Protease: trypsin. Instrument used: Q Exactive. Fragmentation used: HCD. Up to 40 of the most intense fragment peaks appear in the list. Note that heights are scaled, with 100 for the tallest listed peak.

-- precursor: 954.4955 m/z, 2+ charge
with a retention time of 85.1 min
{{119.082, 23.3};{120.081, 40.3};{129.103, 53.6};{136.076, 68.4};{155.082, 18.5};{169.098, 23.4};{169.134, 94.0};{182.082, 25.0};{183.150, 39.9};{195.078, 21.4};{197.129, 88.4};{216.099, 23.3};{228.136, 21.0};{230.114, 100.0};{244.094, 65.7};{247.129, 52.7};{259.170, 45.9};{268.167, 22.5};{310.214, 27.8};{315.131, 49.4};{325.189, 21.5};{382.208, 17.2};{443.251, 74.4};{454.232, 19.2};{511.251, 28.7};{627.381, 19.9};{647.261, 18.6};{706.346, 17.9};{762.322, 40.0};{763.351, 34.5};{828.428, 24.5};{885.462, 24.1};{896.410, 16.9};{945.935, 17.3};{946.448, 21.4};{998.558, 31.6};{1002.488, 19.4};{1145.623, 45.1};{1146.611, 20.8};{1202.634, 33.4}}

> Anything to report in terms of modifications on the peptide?
No.

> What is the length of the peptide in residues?
The peptide is 17 residues long.

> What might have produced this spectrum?
1. TQIGKVEEIFGPINEAY [0.99]

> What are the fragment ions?
ion	m/z
immonium F	120.08
immonium Y	136.08
y1	182.08
b2	230.11
internal GPI	268.17
internal NEA	315.13
b3-H2O	325.19
b4-H2O	382.21
internal PINE	454.23
b6	627.38
y6	706.35
y7	763.35
b15++	828.43
b8	885.46
b9	998.56
b10	1145.62
b11	1202.63

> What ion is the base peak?
What appears at m/z 230.114 is b2, namely the first 2 residues (TQ), charge 1+.

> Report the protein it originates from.
H/ACA ribonucleoprotein complex subunit (AXG93_2931s1510, A0A176VVS4), residues 85 to 101; the same sequence is also encoded elsewhere (other genes: 1).

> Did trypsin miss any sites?
The sequence shows 1: after K5.